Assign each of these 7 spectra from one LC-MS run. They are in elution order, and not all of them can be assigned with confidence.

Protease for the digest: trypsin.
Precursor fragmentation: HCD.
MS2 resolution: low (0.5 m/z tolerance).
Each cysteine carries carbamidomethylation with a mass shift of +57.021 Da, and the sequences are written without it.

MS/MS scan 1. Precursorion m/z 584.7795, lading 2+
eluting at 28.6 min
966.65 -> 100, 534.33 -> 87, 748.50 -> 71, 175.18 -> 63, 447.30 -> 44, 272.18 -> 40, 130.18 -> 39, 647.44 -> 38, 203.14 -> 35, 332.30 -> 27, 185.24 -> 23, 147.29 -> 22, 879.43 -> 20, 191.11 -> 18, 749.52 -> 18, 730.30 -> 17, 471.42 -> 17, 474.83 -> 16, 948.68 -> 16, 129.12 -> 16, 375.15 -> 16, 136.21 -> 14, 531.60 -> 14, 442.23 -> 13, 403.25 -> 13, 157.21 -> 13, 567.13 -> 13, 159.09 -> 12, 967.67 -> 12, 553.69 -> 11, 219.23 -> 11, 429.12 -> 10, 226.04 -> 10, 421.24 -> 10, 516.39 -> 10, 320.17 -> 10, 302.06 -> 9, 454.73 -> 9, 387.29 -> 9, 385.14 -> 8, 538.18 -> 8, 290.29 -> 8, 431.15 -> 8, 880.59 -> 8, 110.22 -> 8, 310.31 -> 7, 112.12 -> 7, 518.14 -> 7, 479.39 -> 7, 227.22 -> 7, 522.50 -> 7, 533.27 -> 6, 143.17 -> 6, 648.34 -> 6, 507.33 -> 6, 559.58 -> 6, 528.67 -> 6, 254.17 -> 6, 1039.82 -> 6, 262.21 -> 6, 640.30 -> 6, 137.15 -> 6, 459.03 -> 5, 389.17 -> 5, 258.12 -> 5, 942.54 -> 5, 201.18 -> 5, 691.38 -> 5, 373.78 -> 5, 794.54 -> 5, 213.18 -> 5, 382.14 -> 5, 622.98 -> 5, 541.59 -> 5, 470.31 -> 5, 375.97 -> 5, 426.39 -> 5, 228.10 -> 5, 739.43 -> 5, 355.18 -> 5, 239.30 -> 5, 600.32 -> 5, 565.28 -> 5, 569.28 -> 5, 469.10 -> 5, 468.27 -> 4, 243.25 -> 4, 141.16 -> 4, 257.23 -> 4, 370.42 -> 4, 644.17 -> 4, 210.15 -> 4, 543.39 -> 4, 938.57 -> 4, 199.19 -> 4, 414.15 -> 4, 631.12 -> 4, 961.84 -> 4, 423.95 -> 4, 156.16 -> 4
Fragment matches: y1 147.29, y3 332.30, y4 447.30, y5 534.33, y6 647.44, y7 748.50, y8 879.43, y9 966.65, b2 203.14, b3 290.29, b4 421.24, y1-18 129.12, y1-17 130.18, y2-18 257.23, y5-18 516.39, y9-18^2 474.83, b2-18 185.24, b3-18 272.18, b4-18 403.25, a2 175.18, a3 262.21, y6+i 648.34, y7+i 749.52, y8+i 880.59, y9+i 967.67
Rank 1: TTSMTLSN(deam)GQK
Conf.: 98%

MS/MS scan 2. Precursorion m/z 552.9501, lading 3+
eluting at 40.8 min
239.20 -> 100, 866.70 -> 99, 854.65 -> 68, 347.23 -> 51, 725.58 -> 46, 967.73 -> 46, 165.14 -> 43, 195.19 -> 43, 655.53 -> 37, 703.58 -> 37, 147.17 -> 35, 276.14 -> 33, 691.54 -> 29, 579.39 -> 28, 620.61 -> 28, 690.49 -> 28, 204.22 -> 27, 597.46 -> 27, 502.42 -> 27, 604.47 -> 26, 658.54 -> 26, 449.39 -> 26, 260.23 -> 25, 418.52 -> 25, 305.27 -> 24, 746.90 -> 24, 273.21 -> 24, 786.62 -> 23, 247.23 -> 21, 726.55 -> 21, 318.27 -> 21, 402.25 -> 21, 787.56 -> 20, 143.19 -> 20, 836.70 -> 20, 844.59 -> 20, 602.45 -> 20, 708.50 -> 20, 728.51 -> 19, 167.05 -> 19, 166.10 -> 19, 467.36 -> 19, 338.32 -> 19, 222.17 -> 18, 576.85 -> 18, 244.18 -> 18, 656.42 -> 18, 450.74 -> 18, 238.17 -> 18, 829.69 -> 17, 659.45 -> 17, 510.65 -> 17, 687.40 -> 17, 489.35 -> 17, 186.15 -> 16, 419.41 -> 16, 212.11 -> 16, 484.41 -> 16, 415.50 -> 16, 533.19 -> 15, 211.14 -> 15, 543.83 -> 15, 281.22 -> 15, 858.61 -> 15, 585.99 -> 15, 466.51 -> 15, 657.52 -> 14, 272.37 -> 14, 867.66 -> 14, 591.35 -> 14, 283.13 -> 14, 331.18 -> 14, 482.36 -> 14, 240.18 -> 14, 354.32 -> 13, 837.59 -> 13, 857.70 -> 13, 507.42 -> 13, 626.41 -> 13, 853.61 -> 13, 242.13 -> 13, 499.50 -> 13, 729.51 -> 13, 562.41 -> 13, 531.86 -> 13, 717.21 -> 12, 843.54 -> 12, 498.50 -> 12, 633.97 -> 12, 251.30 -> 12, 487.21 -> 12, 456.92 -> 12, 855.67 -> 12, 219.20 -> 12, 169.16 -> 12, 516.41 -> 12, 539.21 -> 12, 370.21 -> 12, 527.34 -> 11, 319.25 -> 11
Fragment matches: y1 147.17, y2 260.23, y5 597.46, y6 725.58, y7 854.65, y8 967.73, y8^2 484.41, y11^2 620.61, y13^2 691.54, b2 276.14, b3 347.23, b6 562.41, b8^2 402.25, b7 or b13-18^2 690.49, y6+i 726.55, y7+i 855.67
Rank 1: M(ox)QAASGQLQ(deam)QSHLLK
Conf.: 60%
Alternative assignments: M(ox)QAASGQLQQ(deam)SHLLK (prob. 35%)
Localization is not certain.

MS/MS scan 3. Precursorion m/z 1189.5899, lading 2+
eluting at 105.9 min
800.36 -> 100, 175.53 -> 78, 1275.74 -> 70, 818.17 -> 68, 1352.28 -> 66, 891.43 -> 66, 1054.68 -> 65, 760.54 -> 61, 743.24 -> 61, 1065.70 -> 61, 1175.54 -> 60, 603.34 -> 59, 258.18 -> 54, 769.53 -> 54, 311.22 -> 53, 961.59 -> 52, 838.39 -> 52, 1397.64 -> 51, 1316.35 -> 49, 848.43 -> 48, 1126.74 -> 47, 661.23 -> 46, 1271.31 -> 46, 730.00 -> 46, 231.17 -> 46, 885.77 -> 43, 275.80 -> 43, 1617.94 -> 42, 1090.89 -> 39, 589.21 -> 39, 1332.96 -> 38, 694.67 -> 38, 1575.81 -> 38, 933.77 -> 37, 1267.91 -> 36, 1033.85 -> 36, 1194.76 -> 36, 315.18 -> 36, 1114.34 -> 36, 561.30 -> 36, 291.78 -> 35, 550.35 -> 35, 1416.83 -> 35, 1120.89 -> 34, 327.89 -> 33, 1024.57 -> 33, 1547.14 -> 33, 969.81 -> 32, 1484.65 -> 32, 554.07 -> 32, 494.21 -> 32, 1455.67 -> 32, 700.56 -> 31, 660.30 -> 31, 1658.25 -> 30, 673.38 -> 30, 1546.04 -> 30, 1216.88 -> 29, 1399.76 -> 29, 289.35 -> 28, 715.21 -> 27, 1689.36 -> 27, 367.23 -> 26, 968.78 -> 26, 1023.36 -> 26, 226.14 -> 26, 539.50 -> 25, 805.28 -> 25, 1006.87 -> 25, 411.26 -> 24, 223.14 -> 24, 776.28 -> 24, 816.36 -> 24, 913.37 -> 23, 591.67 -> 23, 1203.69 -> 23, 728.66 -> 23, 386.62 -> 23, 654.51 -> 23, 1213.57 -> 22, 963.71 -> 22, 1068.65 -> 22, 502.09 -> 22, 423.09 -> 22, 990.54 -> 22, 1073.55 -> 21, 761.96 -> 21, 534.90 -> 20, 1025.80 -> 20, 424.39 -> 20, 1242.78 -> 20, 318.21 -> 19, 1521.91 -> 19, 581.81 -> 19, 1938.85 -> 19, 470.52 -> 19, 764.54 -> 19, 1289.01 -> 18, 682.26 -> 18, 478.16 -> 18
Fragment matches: y5 561.30, y6 660.30, y9 961.59, y11 1203.69, y19^2 1023.36, b5 550.35, b11 1175.54, y10-17 1073.55, b6-18 589.21, b8-18 816.36, b13-18 1399.76, b9 or y18-18^2 963.71
Rank 1: FVSTN(deam)GNLEVILEGEDVSGEIR
Conf.: 80%
Alternative assignments: FVSTNGN(deam)LEVILEGEDVSGEIR (prob. 5%)
Localization is not certain.

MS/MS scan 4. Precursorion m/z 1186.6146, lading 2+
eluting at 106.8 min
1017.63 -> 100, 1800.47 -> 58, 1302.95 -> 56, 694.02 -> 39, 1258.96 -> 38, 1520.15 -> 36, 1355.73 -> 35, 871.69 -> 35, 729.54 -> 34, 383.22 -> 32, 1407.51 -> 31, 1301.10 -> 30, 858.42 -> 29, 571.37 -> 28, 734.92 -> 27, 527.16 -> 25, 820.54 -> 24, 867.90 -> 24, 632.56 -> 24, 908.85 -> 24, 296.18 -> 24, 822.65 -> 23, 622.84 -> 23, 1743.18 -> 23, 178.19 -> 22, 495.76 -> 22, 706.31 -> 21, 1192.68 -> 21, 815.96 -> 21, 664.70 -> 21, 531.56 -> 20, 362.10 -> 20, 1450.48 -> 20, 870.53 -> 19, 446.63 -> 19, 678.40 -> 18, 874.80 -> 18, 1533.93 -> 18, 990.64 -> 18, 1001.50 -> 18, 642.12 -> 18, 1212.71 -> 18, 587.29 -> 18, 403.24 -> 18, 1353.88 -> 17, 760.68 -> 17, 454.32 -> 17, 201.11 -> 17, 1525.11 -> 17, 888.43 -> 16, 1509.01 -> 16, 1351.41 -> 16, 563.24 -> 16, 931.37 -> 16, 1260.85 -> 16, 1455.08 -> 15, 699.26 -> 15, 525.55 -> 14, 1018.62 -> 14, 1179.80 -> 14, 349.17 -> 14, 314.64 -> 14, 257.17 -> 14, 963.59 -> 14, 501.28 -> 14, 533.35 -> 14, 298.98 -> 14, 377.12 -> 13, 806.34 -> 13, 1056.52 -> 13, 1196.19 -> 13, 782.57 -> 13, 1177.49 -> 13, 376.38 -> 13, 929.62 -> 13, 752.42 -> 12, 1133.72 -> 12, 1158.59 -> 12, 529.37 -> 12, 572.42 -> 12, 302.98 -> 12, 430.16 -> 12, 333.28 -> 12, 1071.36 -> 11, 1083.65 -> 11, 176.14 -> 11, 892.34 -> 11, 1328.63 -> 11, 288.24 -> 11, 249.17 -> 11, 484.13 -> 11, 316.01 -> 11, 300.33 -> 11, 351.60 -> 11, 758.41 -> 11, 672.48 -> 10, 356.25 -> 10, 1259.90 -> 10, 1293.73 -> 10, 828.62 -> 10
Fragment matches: y2 288.24, y6 678.40, y10 1017.63, y12 1258.96, y16 1743.18, b5 501.28, b9 929.62, precursor-18^2 1177.49, y10+i 1018.62, y12+i 1259.90
Rank 1: ADSLNAGWNALQLPNGAGAVYLR isolated at M+1
Conf.: 35%

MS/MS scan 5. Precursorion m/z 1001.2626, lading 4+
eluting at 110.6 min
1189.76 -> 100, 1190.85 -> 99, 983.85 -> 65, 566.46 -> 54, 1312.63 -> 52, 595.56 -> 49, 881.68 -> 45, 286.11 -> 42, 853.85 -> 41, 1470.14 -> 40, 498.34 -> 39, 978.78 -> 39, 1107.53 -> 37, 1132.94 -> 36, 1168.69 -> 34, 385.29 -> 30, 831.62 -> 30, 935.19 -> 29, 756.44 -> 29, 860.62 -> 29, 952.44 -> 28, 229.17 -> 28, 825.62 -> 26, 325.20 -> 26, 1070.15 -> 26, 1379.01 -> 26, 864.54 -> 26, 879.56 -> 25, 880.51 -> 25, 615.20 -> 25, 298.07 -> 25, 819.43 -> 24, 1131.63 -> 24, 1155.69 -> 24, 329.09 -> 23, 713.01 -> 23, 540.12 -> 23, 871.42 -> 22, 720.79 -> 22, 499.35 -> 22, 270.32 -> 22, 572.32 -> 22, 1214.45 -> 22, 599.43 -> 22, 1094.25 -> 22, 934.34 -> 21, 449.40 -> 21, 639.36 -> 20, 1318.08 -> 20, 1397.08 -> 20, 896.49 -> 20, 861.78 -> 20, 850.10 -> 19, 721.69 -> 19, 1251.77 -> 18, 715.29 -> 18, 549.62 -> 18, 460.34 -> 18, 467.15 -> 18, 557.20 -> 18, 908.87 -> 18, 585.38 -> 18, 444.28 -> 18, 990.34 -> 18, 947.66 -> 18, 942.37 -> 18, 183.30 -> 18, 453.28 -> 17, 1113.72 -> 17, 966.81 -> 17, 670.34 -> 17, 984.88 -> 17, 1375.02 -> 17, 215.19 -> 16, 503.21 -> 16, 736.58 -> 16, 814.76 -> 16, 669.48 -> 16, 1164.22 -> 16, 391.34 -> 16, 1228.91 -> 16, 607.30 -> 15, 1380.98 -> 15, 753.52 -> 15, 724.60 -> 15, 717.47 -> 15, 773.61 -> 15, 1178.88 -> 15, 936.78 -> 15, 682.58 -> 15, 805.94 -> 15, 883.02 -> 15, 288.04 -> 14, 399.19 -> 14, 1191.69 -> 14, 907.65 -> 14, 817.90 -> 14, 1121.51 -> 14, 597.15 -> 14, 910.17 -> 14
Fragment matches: y5 607.30, y6 736.58, y11 1189.76, y17^2 978.78, y19^2 1107.53, y21^2 1214.45, y23^2 1312.63, y26^2 1470.14, y31^3 1168.69, b2 229.17, b3 286.11, b4 385.29, b5 498.34, b6 or y11^2 595.56
Rank 1: VEGVIPLNQLGEEPVTLEQAQEM(ox)YKPGDAIEAYVVR isolated at M+1
Conf.: 55%
Alternative assignments: VEGVIPLNQLGEEPVTLEQAQ(deam)EM(ox)YKPGDAIEAYVVR (prob. 20%); VEGVIPLNQLGEEPVTLEQ(deam)AQEM(ox)YKPGDAIEAYVVR (prob. 10%)
The extra dalton could be deamidation or an isotope peak.

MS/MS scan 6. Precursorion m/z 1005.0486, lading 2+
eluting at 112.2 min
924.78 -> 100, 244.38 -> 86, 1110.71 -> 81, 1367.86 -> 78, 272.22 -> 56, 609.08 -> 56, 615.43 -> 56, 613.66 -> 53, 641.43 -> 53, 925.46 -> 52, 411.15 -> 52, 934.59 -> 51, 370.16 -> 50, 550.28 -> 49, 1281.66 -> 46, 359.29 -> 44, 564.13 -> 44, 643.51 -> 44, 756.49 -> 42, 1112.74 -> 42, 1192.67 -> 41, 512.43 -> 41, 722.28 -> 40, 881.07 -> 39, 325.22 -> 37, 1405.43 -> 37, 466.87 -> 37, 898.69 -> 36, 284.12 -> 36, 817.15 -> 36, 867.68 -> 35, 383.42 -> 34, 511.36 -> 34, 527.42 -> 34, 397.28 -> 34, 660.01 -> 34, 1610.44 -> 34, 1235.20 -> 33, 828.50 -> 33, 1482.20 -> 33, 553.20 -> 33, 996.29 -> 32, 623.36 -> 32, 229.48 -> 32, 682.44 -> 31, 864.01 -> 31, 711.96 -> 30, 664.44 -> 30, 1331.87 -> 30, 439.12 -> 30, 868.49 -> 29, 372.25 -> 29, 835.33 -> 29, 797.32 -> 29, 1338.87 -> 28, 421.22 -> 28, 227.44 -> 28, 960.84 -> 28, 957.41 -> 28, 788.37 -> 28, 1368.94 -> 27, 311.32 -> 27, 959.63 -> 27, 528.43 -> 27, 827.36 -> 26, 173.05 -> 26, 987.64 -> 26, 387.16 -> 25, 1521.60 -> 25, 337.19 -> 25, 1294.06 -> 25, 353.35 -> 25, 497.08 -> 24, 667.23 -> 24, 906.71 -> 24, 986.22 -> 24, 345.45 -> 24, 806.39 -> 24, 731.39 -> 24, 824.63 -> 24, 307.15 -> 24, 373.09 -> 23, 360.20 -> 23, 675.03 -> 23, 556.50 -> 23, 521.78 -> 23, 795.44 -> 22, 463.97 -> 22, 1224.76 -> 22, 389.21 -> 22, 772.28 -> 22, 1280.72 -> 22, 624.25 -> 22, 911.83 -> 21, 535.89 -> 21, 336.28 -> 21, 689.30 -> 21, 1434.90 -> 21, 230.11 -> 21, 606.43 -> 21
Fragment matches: y3 359.29, y6 643.51, y7 756.49, y10 1110.71, y12 1280.72, y13 1367.86, b3 272.22, b7 641.43, b10 898.69, b4-18 311.32, b6-17 511.36, b7-18 623.36, a5 372.25, a13 1224.76, y2 or a3 244.38, y13+i 1368.94
Rank 1: ASLGAQLSGLWPALVQGDPK isolated at M+1
Conf.: 99%

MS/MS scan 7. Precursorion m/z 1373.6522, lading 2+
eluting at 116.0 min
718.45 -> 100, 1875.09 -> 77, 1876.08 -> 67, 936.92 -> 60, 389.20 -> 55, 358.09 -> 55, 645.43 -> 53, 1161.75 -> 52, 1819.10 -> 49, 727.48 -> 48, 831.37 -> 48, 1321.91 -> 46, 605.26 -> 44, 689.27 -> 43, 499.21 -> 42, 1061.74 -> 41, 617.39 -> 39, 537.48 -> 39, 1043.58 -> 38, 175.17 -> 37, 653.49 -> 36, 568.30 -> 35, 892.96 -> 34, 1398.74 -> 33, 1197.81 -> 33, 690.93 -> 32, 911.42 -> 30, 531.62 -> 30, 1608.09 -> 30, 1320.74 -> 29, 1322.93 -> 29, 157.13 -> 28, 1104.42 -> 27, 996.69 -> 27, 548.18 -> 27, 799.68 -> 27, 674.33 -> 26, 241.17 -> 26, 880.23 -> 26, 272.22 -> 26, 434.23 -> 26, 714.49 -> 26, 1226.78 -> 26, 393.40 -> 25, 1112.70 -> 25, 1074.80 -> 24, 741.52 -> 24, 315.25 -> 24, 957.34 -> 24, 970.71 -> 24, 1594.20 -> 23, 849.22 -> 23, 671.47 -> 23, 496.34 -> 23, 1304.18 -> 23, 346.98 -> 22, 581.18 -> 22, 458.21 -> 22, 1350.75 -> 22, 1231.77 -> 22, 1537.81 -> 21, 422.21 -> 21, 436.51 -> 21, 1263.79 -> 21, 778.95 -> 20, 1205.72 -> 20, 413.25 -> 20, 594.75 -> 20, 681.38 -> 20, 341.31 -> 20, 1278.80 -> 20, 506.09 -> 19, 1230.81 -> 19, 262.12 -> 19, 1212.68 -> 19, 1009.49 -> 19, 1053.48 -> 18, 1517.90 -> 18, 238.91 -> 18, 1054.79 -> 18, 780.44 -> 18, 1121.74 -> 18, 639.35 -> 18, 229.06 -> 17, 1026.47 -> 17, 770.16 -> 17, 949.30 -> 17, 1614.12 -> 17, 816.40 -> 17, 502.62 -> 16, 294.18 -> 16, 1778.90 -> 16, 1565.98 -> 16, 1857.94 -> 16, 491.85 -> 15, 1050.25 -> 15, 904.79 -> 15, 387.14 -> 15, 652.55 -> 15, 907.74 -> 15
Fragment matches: y1 175.17, y5 617.39, y6 718.45, y7 831.37, y9 1061.74, y11 1321.91, y18 1875.09, y21^2 1112.70, y1-18 157.13, y2-17 272.22, y9-18 1043.58, b2-17 241.17, b3-18 341.31, b8-17 911.42, y11+i 1322.93, y18+i 1876.08
Rank 1: EQTYEGYGPGGTAIFIETLTDNVNR isolated at M+1
Conf.: 85%